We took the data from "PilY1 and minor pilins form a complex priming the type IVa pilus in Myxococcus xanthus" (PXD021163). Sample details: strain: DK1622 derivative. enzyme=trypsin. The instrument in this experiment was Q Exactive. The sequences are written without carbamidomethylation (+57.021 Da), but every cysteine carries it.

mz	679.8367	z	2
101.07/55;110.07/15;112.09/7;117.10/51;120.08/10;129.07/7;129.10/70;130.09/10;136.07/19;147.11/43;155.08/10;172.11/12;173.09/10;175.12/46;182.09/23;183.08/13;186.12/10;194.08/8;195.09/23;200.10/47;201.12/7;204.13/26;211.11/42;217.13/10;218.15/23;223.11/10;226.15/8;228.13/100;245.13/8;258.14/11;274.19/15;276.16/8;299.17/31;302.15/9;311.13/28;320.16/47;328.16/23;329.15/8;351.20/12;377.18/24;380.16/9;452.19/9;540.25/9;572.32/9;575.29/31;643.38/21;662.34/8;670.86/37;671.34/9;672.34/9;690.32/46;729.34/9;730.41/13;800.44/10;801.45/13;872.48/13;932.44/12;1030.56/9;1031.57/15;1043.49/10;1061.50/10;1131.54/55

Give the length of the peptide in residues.
12 amino acid residues.

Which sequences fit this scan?
VQAQELN(deam)SHFGK
P(correct): 0.99
Not ruled out: none

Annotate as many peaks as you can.
ion	m/z
y1	147.11
y2	204.13
y3	351.20
y5	575.29
y6	690.32
y8	932.44
y10	1131.54
b2	228.13
b3	299.17
y1-H2O	129.10
y1-NH3	130.09
y2-H2O	186.12
y9-NH3	1043.49
b2-NH3	211.11
QAQ internal	328.16
immonium Q	101.07
immonium H	110.07
immonium F	120.08

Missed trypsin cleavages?
Missed cleavages: none.

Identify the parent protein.
Lipoprotein (MXAN_2188, Q1DAB2), residues 306 to 317.

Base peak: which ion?
Identity of m/z 228.13: b2 - the first 2 residues (VQ), charge 1+.

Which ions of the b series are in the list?
b2 and b3.